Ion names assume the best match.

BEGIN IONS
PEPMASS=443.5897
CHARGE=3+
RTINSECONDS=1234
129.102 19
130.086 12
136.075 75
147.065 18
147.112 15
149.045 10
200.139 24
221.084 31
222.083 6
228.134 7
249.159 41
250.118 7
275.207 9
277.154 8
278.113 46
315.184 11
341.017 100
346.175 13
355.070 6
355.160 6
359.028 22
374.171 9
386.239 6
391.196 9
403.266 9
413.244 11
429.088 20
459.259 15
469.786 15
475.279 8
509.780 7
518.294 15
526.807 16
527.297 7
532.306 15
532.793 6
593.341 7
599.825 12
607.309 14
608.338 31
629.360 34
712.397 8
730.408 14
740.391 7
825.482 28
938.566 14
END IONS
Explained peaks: y1-18 (129.102), y1-17 (130.086), imm(Y) (136.075), y1 (147.112), int(NI-28) (200.139), int(NI) (228.134), a2 (249.159), int(YN-28) (250.118), y2 (275.207), b2 (277.154), int(YN) (278.113), y5^2 (315.184), int(PEQ) (355.160), b3-17 (374.171), y3-17 (386.239), b3 (391.196), y3 (403.266), y7^2 (413.244), y8^2 (469.786), y9-17^2 (518.294), y9^2 (526.807), y4 (532.306), y10-17^2 (599.825), y10^2 (608.338), y5 (629.360), y6 (712.397), y7 (825.482), y8 (938.566)
Sequences that fit: {"IYNILT(-h2o)PEQKK": "uncertain"}
Precursor neutral mass: 1327.747 Da

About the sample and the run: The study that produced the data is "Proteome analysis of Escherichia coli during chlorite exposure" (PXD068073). Sample source (organism): Escherichia coli. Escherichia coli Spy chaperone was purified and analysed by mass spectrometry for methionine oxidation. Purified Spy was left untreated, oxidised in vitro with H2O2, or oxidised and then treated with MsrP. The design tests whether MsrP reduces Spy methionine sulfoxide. Cleavage enzyme: trypsin. Recorded on Orbitrap Astral.